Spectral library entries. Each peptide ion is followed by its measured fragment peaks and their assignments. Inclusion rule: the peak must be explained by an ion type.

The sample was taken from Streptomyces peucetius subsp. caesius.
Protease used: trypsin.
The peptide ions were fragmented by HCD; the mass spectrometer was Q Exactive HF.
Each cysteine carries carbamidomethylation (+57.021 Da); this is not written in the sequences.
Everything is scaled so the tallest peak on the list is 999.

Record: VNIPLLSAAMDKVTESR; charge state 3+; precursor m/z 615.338
(175.119 27) <y1>; (183.150 366) <internal IP-28>; (186.124 84) <a2>;
(197.092 210) <b2-17>; (201.123 32) <internal LS>; (211.144 359) <internal IP>;
(214.119 999) <b2>; (230.112 24) <internal SAA>; (262.151 163) <y2>;
(324.230 115) <internal IPL>; (327.203 32) <b3>; (351.206 25) <y6-18(2+)>;
(411.262 41) <internal PLLS>; (492.240 85) <y4>; (518.751 31) <y9(2+)>;
(553.338 43) <internal PLLSAA>; (554.280 25) <y10(2+)>; (591.311 80) <y5>;
(597.792 88) <y11(2+)>; (654.340 122) <y12(2+)>; (710.876 69) <y13(2+)>;
(719.399 146) <y6>; (759.406 184) <y14(2+)>; (834.435 127) <y7>;
(965.473 119) <y8>; (1036.502 170) <y9>; (1107.542 127) <y10>;
(1194.574 264) <y11>; (1307.652 135) <y12>
Confidence: confident

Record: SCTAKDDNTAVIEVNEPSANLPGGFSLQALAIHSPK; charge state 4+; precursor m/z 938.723
(273.120 54) <internal SAN>; (325.151 79) <internal EVN-18>; (331.197 130) <y3>;
(342.202 86) <internal VIE>; (343.160 90) <internal EVN>; (370.173 234) <internal PSAN>;
(402.147 52) <b4-18>; (420.152 42) <b4>; (450.249 53) <y4-18>;
(468.258 125) <y4>; (472.203 47) <internal EVNE>; (483.258 347) <internal PSANL>;
(488.196 105) <b9-18(2+)>; (497.201 48) <b9(2+)>; (523.714 184) <b10-18(2+)>;
(524.209 164) <b10-17(2+)>; (532.720 147) <b10(2+)>; (573.245 64) <b11-18(2+)>;
(581.338 97) <y5>; (582.250 119) <b11(2+)>; (652.374 99) <y6>;
(703.317 50) <b13(2+)>; (744.353 52) <b14-17(2+)>; (761.922 277) <y15(2+)>;
(765.458 95) <y7>; (818.463 46) <y16(2+)>; (836.492 98) <y8>;
(874.396 44) <b16(2+)>; (892.345 69) <b8>; (954.507 46) <y19(2+)>;
(964.563 57) <y9>; (993.378 40) <b9>; (994.034 44) <y20-18(2+)>;
(1003.049 430) <y20(2+)>; (1047.413 62) <b10-17>; (1058.570 48) <y21-18(2+)>;
(1064.428 248) <b10>; (1145.495 50) <b11-18>; (1146.479 67) <b11-17>;
(1163.503 281) <b11>; (1276.588 115) <b12>; (1311.723 61) <y12>;
(1368.754 50) <y13>; (1405.616 67) <b13>; (1425.769 82) <y14>;
(1522.841 999) <y15>
Confidence: confident

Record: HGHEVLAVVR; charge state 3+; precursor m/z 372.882
(84.045 103) <Imm-E-18>; (86.097 999) <Imm-L/I>; (102.055 189) <Imm-E>;
(110.072 180) <Imm-H>; (158.092 113) <y1-17>; (166.577 84) <b3(2+)>;
(175.119 522) <y1>; (195.088 66) <b2>; (231.099 110) <b4(2+)>;
(257.161 71) <y2-17>; (274.187 66) <y2>; (280.633 66) <b5(2+)>;
(314.135 184) <b3-18>; (332.146 137) <b3>; (356.227 62) <y3-17>;
(444.294 444) <y4>; (461.193 205) <b4>; (557.376 328) <y5>
Confidence: confident

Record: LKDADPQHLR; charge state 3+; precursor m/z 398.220
(84.081 999) <Imm-K-17>; (86.097 686) <Imm-L/I>; (110.072 448) <Imm-H>;
(159.076 416) <internal DA-28>; (175.119 406) <y1>; (187.071 301) <internal DA>;
(226.119 247) <internal PQ>; (268.650 113) <y4-17(2+)>; (288.203 240) <y2>;
(325.690 934) <y5(2+)>; (412.182 103) <internal ADPQ>; (425.261 778) <y3>;
(430.190 130) <internal KDAD>; (536.290 97) <y4-17>; (543.278 192) <b5>;
(553.318 280) <y4>; (633.342 123) <y5-17>; (650.374 951) <y5>;
(951.468 90) <y8>
Confidence: confident

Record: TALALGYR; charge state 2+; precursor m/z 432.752
(74.061 173) <a1>; (86.097 999) <Imm-L/I>; (112.087 39) <Imm-R-17>;
(136.076 125) <Imm-Y>; (145.097 641) <a2>; (157.110 28) <y1-18>;
(157.134 243) <internal AL-28>; (158.092 68) <y1-17>; (173.092 527) <b2>;
(175.119 279) <y1>; (185.129 209) <internal AL>; (193.098 48) <internal GY-28>;
(221.092 31) <internal GY>; (242.152 22) <internal ALG>; (268.166 41) <b3-18>;
(286.176 121) <b3>; (357.214 25) <b4>; (378.178 56) <y3-17>;
(395.204 202) <y3>; (491.262 38) <y4-17>; (508.289 278) <y4>;
(579.326 409) <y5>; (692.410 222) <y6>
Confidence: confident